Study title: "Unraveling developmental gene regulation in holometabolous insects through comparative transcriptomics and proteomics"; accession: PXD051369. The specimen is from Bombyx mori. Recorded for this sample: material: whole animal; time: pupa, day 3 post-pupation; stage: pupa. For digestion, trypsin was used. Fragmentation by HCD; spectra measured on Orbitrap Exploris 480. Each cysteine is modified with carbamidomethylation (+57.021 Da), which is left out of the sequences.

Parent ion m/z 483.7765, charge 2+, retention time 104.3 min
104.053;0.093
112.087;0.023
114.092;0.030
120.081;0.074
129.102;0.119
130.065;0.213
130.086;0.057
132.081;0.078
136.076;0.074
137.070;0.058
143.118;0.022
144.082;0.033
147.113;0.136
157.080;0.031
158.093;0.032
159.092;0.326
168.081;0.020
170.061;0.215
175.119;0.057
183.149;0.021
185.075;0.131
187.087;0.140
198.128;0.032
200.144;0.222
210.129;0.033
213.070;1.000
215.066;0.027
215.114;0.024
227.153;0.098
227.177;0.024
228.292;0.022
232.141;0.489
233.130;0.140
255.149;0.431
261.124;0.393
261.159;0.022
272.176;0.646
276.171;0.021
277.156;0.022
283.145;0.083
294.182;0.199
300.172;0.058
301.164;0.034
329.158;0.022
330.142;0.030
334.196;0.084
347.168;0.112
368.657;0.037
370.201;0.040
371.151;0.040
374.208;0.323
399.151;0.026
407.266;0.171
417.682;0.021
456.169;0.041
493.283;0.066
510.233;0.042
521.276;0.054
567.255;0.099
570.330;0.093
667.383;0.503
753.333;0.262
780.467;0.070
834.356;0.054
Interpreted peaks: y1 +K = 147.113, y2 +F = 294.182, y3 +L = 407.266, y4 +Y = 570.330, y5 +P = 667.383, y5^2+ = 334.196, y6 +L = 780.467, b2 +WL = 300.172, y1-H2O = 129.102, y1-NH3 = 130.086, y2-H2O = 276.171, y2-NH3 = 277.156, a2 = 272.176, LPY internal = 374.208, PYLF internal = 521.276, immonium F = 120.081, immonium Y = 136.076, immonium W = 159.092
Best candidate: WLPYLFK
Assignment confidence: confident, 99%
Modified residues: none
Error: +1.0 ppm
Backbone bonds with an ion: 6 of 6
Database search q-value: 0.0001
From protein: EF-hand domain-containing protein (A0A8R2AKB0)
Precursor neutral mass: 965.538 Da
Order not fixed by the main ion series: none